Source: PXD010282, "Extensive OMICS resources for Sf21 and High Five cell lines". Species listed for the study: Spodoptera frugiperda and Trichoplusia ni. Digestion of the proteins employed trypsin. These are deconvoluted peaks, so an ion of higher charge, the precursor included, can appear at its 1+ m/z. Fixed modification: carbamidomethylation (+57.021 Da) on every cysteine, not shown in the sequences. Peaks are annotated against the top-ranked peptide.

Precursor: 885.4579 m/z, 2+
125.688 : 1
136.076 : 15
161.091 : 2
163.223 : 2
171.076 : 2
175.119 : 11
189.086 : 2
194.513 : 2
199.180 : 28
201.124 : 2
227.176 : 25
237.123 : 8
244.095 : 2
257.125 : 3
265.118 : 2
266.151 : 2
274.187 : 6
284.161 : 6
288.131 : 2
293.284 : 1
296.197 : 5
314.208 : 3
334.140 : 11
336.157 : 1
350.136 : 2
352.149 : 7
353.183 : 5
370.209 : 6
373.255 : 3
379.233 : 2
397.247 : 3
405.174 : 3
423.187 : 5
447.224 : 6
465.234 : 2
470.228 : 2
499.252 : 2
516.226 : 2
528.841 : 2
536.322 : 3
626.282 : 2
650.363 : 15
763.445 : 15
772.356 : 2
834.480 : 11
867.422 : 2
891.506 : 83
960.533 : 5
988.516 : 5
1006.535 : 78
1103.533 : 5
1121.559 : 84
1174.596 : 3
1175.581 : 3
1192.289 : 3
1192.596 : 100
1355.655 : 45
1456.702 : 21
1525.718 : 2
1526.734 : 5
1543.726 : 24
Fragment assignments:
175.119 y_1
274.187 y_2
373.255 y_3
536.322 y_4
650.363 y_5
763.445 y_6
834.480 y_7
891.506 y_8
1006.535 y_9
1121.559 y_10
1192.596 y_11
1355.655 y_12
1456.702 y_13
1543.726 y_14
227.176 b_2
314.208 b_3
988.516 y_9-H2O
1174.596 y_11-H2O
1175.581 y_11-NH3
1525.718 y_14-H2O
296.197 b_3-H2O
397.247 b_4-H2O
199.180 a_2
161.091 int. ST-CO
171.076 int. ST-H2O
189.086 int. ST
201.124 int. LS
237.123 int. TY-CO
244.095 int. S(fo)GA
265.118 int. TY
334.140 int. STY-H2O
336.157 int. TYA
350.136 int. YAD
352.149 int. STY
423.187 int. STYA
465.234 int. LSTY
136.076 immonium Y
Possible sequences:
  ILSTYADS(fo)GAINYVVR - 90%
PTMs: formylation on S8
Intensity explained: 90%
Order not shown by the fragments: none